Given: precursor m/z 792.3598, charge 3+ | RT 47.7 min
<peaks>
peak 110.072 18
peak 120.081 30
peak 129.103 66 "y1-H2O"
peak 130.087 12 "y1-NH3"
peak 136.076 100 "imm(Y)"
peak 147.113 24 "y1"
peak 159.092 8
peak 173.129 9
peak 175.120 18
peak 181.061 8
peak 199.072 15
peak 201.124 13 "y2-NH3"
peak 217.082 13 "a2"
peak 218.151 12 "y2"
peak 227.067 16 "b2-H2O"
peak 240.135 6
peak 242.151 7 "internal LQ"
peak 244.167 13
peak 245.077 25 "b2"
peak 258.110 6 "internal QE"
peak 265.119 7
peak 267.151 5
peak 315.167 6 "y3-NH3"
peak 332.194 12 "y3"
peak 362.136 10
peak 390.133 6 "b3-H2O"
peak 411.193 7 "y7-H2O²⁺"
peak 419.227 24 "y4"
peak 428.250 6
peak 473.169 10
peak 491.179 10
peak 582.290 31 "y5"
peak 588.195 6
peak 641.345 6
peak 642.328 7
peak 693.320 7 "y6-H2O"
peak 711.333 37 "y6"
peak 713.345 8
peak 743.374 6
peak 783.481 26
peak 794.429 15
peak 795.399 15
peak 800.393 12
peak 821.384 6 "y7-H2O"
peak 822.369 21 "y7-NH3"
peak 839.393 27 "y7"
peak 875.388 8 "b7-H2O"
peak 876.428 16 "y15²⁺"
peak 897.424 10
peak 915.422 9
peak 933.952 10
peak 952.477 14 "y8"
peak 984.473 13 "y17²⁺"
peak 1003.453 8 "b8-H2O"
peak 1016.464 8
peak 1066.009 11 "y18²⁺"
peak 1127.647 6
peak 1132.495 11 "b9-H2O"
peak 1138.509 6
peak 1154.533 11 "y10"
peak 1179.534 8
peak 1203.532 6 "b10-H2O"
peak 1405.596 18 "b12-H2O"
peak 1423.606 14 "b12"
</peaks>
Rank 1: EDYSELRQEASDLQEYSNAK (99%)
Modified residues: none
Intensity explained: 65%
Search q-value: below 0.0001

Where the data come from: Digestion protease: trypsin. Spectra were acquired by HCD fragmentation.